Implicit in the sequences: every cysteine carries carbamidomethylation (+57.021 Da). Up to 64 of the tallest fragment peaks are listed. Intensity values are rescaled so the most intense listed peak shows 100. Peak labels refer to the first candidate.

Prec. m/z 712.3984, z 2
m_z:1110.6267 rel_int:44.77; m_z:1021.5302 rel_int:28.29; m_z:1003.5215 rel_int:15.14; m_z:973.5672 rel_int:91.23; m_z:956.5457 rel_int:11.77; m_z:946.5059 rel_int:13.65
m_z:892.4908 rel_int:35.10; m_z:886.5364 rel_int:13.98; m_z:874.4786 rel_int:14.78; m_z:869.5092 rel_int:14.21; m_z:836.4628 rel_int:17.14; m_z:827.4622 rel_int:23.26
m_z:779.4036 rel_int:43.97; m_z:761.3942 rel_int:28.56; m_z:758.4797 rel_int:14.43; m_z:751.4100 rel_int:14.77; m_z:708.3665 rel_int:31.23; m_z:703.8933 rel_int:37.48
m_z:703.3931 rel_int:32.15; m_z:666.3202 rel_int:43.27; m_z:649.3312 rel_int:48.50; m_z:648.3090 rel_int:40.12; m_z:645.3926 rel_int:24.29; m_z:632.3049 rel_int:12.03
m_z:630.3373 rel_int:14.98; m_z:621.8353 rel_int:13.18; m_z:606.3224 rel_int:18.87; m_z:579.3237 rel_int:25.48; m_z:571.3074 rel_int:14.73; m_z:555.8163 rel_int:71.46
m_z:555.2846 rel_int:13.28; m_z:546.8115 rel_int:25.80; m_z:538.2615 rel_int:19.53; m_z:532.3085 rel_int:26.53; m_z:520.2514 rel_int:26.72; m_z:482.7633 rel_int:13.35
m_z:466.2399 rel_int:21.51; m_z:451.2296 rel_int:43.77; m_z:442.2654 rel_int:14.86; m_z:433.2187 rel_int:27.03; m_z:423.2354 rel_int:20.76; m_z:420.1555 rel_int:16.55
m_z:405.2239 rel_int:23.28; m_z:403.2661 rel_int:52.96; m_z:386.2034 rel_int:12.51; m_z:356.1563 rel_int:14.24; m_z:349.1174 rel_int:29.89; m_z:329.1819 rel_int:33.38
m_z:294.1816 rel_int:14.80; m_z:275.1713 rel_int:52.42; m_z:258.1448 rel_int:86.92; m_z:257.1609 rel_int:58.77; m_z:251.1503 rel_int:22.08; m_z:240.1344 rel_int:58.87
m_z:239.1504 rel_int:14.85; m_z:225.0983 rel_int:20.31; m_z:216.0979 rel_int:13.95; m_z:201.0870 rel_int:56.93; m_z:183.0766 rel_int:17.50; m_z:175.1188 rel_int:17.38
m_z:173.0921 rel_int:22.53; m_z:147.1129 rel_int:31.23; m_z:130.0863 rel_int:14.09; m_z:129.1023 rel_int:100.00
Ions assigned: y1-H2O at 129.1023, y1-NH3 at 130.0863, y1 at 147.1129, a2 at 173.0921, b2-H2O at 183.0766, b2 at 201.0870, internal-SQ at 216.0979, internal-HS at 225.0983, internal-IH at 251.1503, y2-H2O at 257.1609, y2-NH3 at 258.1448, y2 at 275.1713, internal-SQL at 329.1819, internal-EKQ at 386.2034, y3 at 403.2661, a4 at 423.2354, b4-H2O at 433.2187, internal-SQLL at 442.2654, b4 at 451.2296, internal-IHSQ at 466.2399, b5-H2O at 520.2514, y4 at 532.3085, b5 at 538.2615, y9-H2O²⁺ at 546.8115, y9²⁺ at 555.8163, b11-H2O²⁺ at 630.3373, y5 at 645.3926, b6-H2O at 648.3090, b6 at 666.3202, parent-H2O²⁺ at 703.3931, parent-H2O²⁺ isotope at 703.8933, a7 at 751.4100, y6 at 758.4797, b7-H2O at 761.3942, b7 at 779.4036, y7-NH3 at 869.5092, b8-H2O at 874.4786, y7 at 886.5364, b8 at 892.4908, y8-NH3 at 956.5457, y8 at 973.5672, b9-H2O at 1003.5215, b9 at 1021.5302, y9 at 1110.6267
Best match: EAIHSQLLEKQK, firm
Calculated monoisotopic mass: 1422.7831 Da; Cleavages seen: 10 of 11; Source protein: Prefoldin subunit 1 (PFDN1, O60925); Residues: 74-85; Organism: Homo sapiens; Observed mass: 1422.782 Da; Order not shown by the fragments: E1-A2

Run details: Species of origin: Homo sapiens. Sample conditions: clinical group: histologically normal; time: fetal; material: ovary; extract: basic reversed-phase peptide fractionation; method: basic reversed-phase fractionation, LTQ Orbitrap Elite; fraction: 01. Proteins were cut into peptides with trypsin. Method used for fragmentation: HCD.